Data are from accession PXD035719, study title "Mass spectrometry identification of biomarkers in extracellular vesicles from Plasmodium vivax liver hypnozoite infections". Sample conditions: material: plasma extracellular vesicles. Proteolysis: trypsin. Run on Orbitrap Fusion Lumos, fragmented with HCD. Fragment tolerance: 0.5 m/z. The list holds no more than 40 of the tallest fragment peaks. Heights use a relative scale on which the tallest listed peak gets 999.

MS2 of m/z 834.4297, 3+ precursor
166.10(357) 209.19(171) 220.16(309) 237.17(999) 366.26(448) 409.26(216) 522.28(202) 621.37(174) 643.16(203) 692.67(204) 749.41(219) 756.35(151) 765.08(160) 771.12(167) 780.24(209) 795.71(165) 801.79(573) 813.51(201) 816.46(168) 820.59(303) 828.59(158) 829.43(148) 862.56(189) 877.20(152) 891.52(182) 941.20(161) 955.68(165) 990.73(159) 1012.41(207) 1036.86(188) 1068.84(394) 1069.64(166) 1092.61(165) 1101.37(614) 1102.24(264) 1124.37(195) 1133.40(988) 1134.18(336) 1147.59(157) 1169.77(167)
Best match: VHELIERYEVDQQIQVLM[+15.9949]DK, 99%
Monoisotopic mass: 2500.2632 Da
Error: +1.6 ppm
Intensity explained: 60%
Cleavages seen: 12 of 19
Measured neutral mass: 2500.267 Da
Marked peaks: 237.17 [b2]; 1133.40 [y18^2]; 801.79 [y19^3]; 366.26 [b3]; 1068.84 [y17^2]; 820.59 [b13^2]; 749.41 [y6]; 409.26 [y3]; 1012.41 [y16^2]; 692.67 [b11^2]; 522.28 [y4]; 862.56 [y7]; 621.37 [y5]; 209.19 [a2]; 1169.77 [b9 or b19-NH3^2]; 955.68 [y15^2]; 941.20 [b15^2]; 990.73 [b16^2]; 828.59 [precursor-H2O^3]; 877.20 [b14^2]; 756.35 [b12^2]